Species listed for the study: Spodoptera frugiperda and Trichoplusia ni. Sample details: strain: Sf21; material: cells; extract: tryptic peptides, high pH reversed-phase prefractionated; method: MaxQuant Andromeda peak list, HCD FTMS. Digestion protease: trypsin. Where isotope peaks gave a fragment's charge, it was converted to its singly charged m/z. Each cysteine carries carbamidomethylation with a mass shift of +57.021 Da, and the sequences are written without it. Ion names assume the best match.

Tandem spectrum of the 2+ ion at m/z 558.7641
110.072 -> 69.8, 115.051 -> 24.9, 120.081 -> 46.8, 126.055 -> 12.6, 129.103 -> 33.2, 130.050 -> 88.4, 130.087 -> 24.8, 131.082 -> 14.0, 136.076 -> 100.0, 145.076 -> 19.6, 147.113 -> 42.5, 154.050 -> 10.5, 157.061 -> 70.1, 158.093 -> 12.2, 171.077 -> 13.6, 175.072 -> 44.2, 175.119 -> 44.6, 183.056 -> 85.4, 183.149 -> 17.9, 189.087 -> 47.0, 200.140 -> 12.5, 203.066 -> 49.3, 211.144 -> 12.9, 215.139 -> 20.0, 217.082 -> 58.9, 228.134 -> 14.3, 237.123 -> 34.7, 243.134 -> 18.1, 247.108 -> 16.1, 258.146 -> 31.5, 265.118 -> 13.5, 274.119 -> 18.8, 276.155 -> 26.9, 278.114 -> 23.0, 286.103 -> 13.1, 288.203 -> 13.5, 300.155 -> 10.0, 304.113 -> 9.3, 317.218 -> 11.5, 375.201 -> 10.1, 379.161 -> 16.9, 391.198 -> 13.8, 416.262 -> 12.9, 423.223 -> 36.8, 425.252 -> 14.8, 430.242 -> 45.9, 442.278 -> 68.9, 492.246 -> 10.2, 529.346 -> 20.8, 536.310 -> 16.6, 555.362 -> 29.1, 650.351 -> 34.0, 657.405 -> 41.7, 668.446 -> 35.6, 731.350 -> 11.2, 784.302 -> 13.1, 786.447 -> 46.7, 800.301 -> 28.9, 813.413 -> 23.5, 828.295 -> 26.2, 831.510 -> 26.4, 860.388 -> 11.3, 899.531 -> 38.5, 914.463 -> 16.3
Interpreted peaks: y1 at 147.113; y2 at 276.155; y3 at 423.223; y4 at 536.310; y5 at 650.351; y6 at 813.413; y7 at 914.463; b2 at 203.066; b3 at 304.113; y1-H2O at 129.103; y1-NH3 at 130.087; y2-H2O at 258.146; b3-H2O at 286.103; a2 at 175.072; internal NLF at 375.201; internal TYN at 379.161; internal YNL at 391.198; internal TYNL at 492.246; imm(F) at 120.081; imm(Y) at 136.076
Best candidate: SDTYNLFEK (99%)
Molecular formula: C50H73N11O18
Calculated mass: 1115.5135 Da
Error: +0.1 ppm
Matched intensity: 32%
Backbone bonds with an ion: 7 of 8
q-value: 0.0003
Measured neutral mass: 1115.514 Da